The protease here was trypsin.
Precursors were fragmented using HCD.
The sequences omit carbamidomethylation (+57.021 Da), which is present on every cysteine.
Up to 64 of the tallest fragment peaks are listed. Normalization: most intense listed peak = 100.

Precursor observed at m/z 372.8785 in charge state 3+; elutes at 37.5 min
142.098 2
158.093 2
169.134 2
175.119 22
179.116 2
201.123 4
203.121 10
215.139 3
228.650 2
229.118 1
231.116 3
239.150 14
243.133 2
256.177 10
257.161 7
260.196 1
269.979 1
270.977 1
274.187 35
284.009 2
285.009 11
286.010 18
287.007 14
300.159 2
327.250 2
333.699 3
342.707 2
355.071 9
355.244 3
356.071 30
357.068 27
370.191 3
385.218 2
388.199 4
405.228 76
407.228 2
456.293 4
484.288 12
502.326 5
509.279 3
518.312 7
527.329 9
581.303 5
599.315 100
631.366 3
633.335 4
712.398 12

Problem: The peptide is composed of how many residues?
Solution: 9 residues.

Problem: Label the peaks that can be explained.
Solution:
y1 +R	175.12
y2 +V	274.19
y3 +M	405.23
y4 +I	518.31
y5 +D	633.34
y8^2 +RVE	509.28
b2 +VR	256.18
b3 +V	355.24
b4 +E	484.29
b5 +D	599.32
b5^2	300.16
b6 +I	712.40
y1-17	158.09
y2-17	257.16
y3-17	388.20
b2-17	239.15
b5-18	581.30
a3	327.25
a4	456.29
VE-28 internal	201.12
MV-28 internal	203.12
VE internal	229.12
MV internal	231.12
RVE internal	385.22

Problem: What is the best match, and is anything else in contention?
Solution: VRVEDIMVR [0.99]

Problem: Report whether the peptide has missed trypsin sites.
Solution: Cleavage did not occur after R2; the total is 1.

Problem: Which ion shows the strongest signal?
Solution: The peak at m/z 599.315 is b5: the first 5 residues (VRVED), charge 1+.

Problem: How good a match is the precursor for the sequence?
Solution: Calculation gives m/z 372.8780, hence an error of +1.4 ppm.